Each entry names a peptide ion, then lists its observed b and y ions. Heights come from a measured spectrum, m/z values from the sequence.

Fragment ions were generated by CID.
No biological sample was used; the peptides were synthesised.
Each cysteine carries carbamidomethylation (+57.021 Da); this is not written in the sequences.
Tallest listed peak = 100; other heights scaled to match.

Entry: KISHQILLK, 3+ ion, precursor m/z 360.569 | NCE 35
130.602 11 y2^2
147.113 16 y1
233.642 11 b4^2
260.197 5 y2
297.672 11 b5^2
307.715 21 y5^2
354.214 21 b6^2
373.281 16 y3
376.245 11 y6^2
410.756 21 b7^2
419.761 37 y7^2
466.277 21 b4
467.298 47 b8^2
476.303 100 y8^2
486.365 21 y4
614.424 16 y5

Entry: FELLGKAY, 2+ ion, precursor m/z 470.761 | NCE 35
182.081 10 y1
253.118 5 y2
277.118 74 b2
332.705 2 y6^2
344.705 2 b6^2
380.224 4 b7^2
381.213 5 y3
390.202 34 b3
438.235 51 y4
503.286 17 b4
551.319 39 y5
560.308 2 b5
664.403 100 y6
688.403 6 b6
759.440 15 b7
793.445 3 y7

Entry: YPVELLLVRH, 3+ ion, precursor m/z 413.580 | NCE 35
156.077 8 y1
206.127 2 y3^2
261.123 6 b2
262.669 8 y4^2
312.178 6 y2
319.211 3 y5^2
375.753 4 y6^2
440.274 3 y7^2
489.234 1 b4
489.808 31 y8^2
524.330 17 y4
538.335 100 y9^2
542.332 12 b9^2
602.318 11 b5
637.414 2 y5
715.403 10 b6
828.487 2 b7

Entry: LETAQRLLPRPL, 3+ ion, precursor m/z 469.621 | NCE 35
229.155 3 y2
241.658 5 y4^2
243.134 19 b2
344.182 1 b3
350.193 3 b6^2
354.742 2 y6^2
385.256 2 y3
406.735 11 b7^2
415.219 2 b4
432.793 3 y7^2
463.277 7 b8^2
482.309 85 y4
496.822 4 y8^2
532.340 8 y9^2
582.864 100 y10^2
589.854 1 b10^2
595.393 4 y5
638.380 29 b11^2
647.385 22 y11^2
699.378 3 b6
708.477 1 y6
812.462 5 b7

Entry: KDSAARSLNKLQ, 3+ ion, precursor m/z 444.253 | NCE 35
147.076 9 y1
194.631 1 y3^2
244.129 1 b2
260.160 5 y2
315.172 2 b6^2
388.255 1 y3
415.230 1 b8^2
429.761 2 y7^2
465.280 4 y8^2
472.251 4 b9^2
473.235 2 b5
500.799 7 y9^2
502.298 3 y4
536.299 10 b10^2
544.315 39 y10^2
592.841 40 b11^2
601.828 100 y11^2
615.382 2 y5
702.414 2 y6
943.496 4 b9

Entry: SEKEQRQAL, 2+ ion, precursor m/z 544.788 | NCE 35
217.082 13 b2
244.153 2 y4^2
301.643 3 b5^2
331.198 4 y3
345.177 7 b3
379.693 6 b6^2
436.751 100 y7^2
443.723 26 b7^2
474.219 24 b4
479.241 47 b8^2
487.299 33 y4
501.272 12 y8^2
602.278 4 b5
615.357 43 y5
744.400 54 y6
758.379 12 b6
872.495 17 y7
886.438 5 b7
957.475 2 b8

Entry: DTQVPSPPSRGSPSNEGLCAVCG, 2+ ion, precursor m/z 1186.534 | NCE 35
444.209 5 b4
566.206 3 y5
628.294 2 b6
736.312 2 y7
847.392 5 b17^2
865.354 3 y8
872.891 26 y17^2
964.933 100 y19^2
979.397 2 y9
983.950 6 b19^2
1014.467 16 y20^2
1019.468 17 b20^2
1065.532 4 b10
1066.429 3 y10
1069.003 67 b21^2
1078.497 4 y21^2
1122.554 3 b11
1129.020 4 y22^2
1149.018 29 b22^2
1163.482 18 y11
1209.586 18 b12
1250.514 2 y12
1307.536 3 y13
1393.671 3 b14
1507.714 4 b15
1636.756 6 b16
1693.778 3 b17
1744.774 10 y17
1806.862 7 b18
1928.859 12 y19
1966.892 2 b19

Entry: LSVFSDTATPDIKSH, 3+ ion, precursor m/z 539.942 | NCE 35
156.077 2 y1
201.123 13 b2
242.648 2 y4^2
243.109 1 y2
300.192 4 b3
348.687 19 y6^2
371.204 2 y3
399.211 7 y7^2
434.730 2 y8^2
447.260 5 b4
484.288 6 y4
485.254 7 y9^2
586.283 55 y11^2
599.315 5 y5
649.319 2 b6
659.817 87 y12^2
688.359 2 b13^2
696.367 27 y6
709.352 100 y13^2
731.875 8 b14^2
750.367 2 b7
752.868 63 y14^2
797.415 5 y7
821.404 2 b8
922.452 1 b9

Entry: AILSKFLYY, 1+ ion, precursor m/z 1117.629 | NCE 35
385.245 3 b4
458.229 2 y3
513.340 5 b5
660.408 20 b6
733.392 4 y5
773.492 42 b7
820.424 8 y6
933.508 6 y7
936.555 100 b8

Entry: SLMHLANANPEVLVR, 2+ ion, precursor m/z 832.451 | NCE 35
332.164 4 b3
384.197 2 b7^2
387.271 12 y3
413.743 2 y7^2
419.716 1 b8^2
469.223 12 b4
476.737 4 b9^2
486.340 12 y4
506.283 4 y9^2
525.263 2 b10^2
582.307 44 b5
589.785 6 b11^2
598.343 2 y11^2
615.382 7 y5
639.319 4 b12^2
653.344 25 b6
666.873 67 y12^2
695.861 5 b13^2
712.435 41 y6
732.393 27 y13^2
745.395 4 b14^2
767.387 34 b7
788.935 56 y14^2
826.478 21 y7
838.424 7 b8
897.515 28 y8
952.467 31 b9
1011.558 54 y9
1049.520 5 b10
1082.595 100 y10
1178.562 9 b11
1195.679 39 y11
1277.631 14 b12
1332.738 5 y12
1390.715 5 b13
1489.783 14 b14

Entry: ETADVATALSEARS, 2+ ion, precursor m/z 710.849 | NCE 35
262.151 4 y2
333.188 10 y3
417.162 2 b4
462.231 21 y4
516.230 14 b5
549.263 52 y5
587.267 11 b6
658.328 100 b13^2
662.347 40 y6
688.315 8 b7
733.384 25 y7
759.352 14 b8
834.432 37 y8
872.436 21 b9
905.469 52 y9
959.468 10 b10
1004.537 6 y10
1088.511 4 b11
1119.564 4 y11
1159.548 5 b12
1190.601 4 y12

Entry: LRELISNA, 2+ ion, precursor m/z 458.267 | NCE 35
204.098 13 y2
270.192 6 b2
291.130 63 y3
313.205 2 b5^2
356.721 4 b6^2
399.235 2 b3
401.725 2 y7^2
404.214 28 y4
413.743 44 b7^2
512.319 16 b4
517.298 1 y5
625.403 100 b5
646.341 7 y6
712.435 28 b6
826.478 5 b7

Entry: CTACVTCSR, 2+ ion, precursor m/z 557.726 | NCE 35
175.119 2 y1
262.151 35 y2
333.123 21 b3
391.668 4 y6^2
422.182 32 y3
427.186 4 y7^2
477.710 2 y8^2
493.153 19 b4
523.229 100 y4
592.222 17 b5
622.298 49 y5
693.269 5 b6
782.328 70 y6
853.365 94 y7
940.332 2 b8
954.413 3 y8